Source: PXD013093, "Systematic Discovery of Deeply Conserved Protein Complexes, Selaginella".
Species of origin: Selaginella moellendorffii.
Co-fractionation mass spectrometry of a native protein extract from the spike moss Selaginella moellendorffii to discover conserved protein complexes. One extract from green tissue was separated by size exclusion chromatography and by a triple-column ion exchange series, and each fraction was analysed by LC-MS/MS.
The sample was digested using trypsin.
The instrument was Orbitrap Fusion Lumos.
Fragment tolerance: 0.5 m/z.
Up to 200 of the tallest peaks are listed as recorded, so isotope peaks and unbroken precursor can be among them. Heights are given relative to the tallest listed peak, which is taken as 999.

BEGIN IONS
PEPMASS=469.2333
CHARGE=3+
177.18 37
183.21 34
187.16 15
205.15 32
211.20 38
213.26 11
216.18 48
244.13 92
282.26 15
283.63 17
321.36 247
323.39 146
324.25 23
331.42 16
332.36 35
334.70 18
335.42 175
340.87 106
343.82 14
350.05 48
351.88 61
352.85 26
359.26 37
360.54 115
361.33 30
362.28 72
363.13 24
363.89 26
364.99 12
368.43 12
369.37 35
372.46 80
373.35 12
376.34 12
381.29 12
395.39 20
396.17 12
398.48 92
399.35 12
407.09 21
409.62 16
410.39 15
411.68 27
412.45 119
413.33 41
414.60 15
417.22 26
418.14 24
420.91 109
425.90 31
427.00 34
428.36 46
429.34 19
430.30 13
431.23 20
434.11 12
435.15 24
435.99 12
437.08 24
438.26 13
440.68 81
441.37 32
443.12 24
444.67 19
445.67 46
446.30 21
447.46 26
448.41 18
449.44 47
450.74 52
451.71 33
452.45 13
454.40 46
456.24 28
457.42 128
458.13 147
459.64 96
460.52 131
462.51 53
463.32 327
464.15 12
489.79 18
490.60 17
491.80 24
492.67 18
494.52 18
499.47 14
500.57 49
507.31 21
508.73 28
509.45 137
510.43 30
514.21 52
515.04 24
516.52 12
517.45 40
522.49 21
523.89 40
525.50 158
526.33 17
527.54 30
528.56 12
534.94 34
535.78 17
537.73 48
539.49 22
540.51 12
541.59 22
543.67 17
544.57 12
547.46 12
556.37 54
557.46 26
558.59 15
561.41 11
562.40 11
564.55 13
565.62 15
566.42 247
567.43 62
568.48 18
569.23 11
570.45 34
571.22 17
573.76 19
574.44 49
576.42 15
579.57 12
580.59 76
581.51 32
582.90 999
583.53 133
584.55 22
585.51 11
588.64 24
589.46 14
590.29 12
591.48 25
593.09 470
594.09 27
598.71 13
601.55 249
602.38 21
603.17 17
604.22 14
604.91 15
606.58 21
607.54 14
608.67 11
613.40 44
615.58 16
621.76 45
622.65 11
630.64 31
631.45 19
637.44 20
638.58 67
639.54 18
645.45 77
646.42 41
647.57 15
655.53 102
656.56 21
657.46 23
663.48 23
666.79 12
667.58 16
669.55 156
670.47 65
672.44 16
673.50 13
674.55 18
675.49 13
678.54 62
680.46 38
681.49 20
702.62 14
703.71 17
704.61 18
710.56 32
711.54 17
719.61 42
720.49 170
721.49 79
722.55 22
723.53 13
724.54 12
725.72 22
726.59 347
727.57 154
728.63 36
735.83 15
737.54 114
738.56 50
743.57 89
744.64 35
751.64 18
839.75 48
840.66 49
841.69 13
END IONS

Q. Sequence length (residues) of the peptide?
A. A total of 13 residues.

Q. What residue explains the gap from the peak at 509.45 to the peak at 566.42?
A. The spacing comes out at 56.97. That corresponds to glycine (G), residue mass 57.02.

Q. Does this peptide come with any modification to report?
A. Negative.

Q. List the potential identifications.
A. GFDHVLGNGFNTK (prob. 0.99)

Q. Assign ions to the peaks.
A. b6++ at 335.42, y6++ at 340.87, y7-H2O++ at 360.54, b8++ at 420.91, b4 at 457.42, p-H2O+++ at 463.32, y4 at 509.45, y4 iso1 at 510.43, y5 at 566.42, y5 iso1 at 567.43, y11++ at 601.55, b6 at 669.55, b6 iso1 at 670.47, y7-NH3 at 720.49, y7-NH3 iso1 at 721.49, b7 at 726.59, b7 iso1 at 727.57, y7 at 737.54, y7 iso1 at 738.56, b8 at 840.66, b8 iso1 at 841.69

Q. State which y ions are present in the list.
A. y4, y5, y6, y7 and y11.

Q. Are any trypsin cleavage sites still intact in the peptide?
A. Missed cleavages: none.

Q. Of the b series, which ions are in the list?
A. b4, b6, b7 and b8.